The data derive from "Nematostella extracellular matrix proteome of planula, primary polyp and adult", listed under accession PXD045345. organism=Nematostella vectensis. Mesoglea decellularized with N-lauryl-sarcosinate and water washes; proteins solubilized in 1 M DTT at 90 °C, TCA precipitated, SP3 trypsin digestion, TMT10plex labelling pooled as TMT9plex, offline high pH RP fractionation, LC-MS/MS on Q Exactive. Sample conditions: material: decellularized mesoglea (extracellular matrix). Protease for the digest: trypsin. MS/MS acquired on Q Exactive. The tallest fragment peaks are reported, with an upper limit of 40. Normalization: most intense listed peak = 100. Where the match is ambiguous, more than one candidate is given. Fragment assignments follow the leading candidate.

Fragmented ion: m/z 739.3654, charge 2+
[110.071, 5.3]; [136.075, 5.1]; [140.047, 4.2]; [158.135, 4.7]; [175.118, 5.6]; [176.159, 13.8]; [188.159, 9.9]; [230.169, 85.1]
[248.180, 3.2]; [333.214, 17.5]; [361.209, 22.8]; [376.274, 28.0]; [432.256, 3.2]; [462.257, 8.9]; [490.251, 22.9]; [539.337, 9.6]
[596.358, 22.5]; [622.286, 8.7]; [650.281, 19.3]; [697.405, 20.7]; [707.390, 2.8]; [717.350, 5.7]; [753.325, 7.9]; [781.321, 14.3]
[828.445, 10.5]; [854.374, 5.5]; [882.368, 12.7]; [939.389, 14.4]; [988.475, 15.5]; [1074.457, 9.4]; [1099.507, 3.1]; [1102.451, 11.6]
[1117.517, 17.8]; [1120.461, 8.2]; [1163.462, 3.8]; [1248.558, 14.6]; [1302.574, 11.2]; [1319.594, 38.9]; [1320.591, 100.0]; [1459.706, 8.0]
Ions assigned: whole tag = 230.169, y1 = 376.274, b2 = 490.251, b1 = 361.209, y3 = 596.358, y4 = 697.405, b3 = 650.281, y7 = 1117.517, a1 = 333.214, y6 = 988.475, b6 = 939.389, b4 = 781.321, b5 = 882.368, b7 = 1102.451, y5 = 828.445, y2 = 539.337, a7 = 1074.457, a2 = 462.257, a3 = 622.286, a4 = 753.325, a5 = 854.374, imm. Y = 136.075, y7-18 = 1099.507
Candidate: (tmt)-MEC(cam)MTGYK(tmt) - 99%
Chemical formula: C57[13C]8H106N12[15N]2O18S3 | Theoretical neutral mass: 1476.7181 Da | Matched intensity: 62% | From protein: Uncharacterized protein (NEMVEDRAFT_v1g245535, A7SIT4) | Protein positions: 95-102